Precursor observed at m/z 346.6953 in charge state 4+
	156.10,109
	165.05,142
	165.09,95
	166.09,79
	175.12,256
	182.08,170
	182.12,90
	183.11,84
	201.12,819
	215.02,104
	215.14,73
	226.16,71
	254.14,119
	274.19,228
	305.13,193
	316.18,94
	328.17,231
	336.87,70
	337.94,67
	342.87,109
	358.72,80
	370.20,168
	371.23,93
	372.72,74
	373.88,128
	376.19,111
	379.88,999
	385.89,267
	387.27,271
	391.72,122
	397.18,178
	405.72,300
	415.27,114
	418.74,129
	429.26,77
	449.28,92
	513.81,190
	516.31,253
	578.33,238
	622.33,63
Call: DIEERPKELVR
Match probability: 99%
Chemical formula: C59H102N18O20
Error: +0.2 ppm
Explained intensity: 39%
Cleavages seen: 8 of 10
Protein: Nucleolar protein 16 (NOP16, Q9Y3C1)
Protein positions: 79-89
Species: Homo sapiens
Precursor neutral mass: 1382.752 Da
Interpreted peaks:
* 175.12 = y1
* 201.12 = a2
* 274.19 = y2
* 342.87 = y8³⁺
* 371.23 = y6²⁺
* 385.89 = y9³⁺
* 387.27 = y3
* 449.28 = y7²⁺
* 513.81 = y8²⁺
* 516.31 = y4
* 578.33 = y9²⁺

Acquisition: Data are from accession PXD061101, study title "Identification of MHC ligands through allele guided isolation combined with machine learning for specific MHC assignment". The origin of the sample is Homo sapiens. Experimental condition: strain: LP-1; material: cell line MHC class I immunopeptides; extract: sequential acetonitrile elution (mix). Sample preparation did not include digestion with a protease. Mass spectrometer Q Exactive, fragmentation HCD.